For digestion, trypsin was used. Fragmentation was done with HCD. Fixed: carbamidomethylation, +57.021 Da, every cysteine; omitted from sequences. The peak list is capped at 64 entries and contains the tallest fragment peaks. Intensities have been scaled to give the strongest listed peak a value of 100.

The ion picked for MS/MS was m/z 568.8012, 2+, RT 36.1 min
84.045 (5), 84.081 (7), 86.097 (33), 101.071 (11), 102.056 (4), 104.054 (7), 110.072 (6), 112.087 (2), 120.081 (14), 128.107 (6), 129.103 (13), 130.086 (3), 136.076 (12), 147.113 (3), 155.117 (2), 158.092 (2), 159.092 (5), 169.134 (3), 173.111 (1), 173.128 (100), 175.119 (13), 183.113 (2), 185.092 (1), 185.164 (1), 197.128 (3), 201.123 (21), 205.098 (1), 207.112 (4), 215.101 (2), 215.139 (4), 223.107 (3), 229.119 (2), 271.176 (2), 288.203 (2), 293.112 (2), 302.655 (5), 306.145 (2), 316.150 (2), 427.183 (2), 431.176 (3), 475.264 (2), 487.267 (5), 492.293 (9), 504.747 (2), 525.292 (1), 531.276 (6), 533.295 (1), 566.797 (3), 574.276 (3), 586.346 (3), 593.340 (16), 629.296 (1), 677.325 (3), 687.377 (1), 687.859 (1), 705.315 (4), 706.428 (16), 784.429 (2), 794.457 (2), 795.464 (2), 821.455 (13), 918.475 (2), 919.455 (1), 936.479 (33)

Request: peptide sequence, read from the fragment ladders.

Taking the precursor at m/z 568.8012 with its charge of 2+, we get a neutral mass of 1135.588 Da.

For the y series, read from the C-terminus and start from water plus a proton (19.018):
y1 175.119: +156.101 = R
y2 288.203: +113.084 = L/I
y4 492.293: +204.090 = a gap consistent with F + G
y5 593.340: +101.047 = T
y6 706.428: +113.088 = L/I
y7 821.455: +115.027 = D
y8 936.479: +115.024 = D
MH+ minus the last y ion: 200.12 = a gap consistent with L/I + S, or T + V

Reading from the N-terminal end, the b series starts at a proton (1.007):
b2 201.123: +200.116 = a gap consistent with L/I + S, or T + V
b3 316.150: +115.027 = D
b4 431.176: +115.026 = D

That gives {200.116}DDLT{204.090}LR; these steps do not settle the rest. Read L as L or I.

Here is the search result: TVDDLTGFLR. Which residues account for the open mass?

The gap of 200.116 is TV, calculated 200.116.
The gap of 204.090 is GF, calculated 204.090.
Total: 1135.587 Da calculated, 1135.588 Da from the precursor.

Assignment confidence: 99%
Peak labels:
y1 175.119
y2 288.203
y4 492.293
y5 593.340
y6 706.428
y7 821.455
y8 936.479
b2 201.123
b3 316.150
b4 431.176
y1-NH3 158.092
y2-NH3 271.176
y4-NH3 475.264
y8-H2O 918.475
y8-NH3 919.455
b2-H2O 183.113
a2 173.128
internal LT-H2O 197.128
internal GF 205.098
internal VD 215.101
internal LT 215.139
internal DL 229.119
internal TGF 306.145
L/I immonium 86.097
R-NH3 immonium 112.087
F immonium 120.081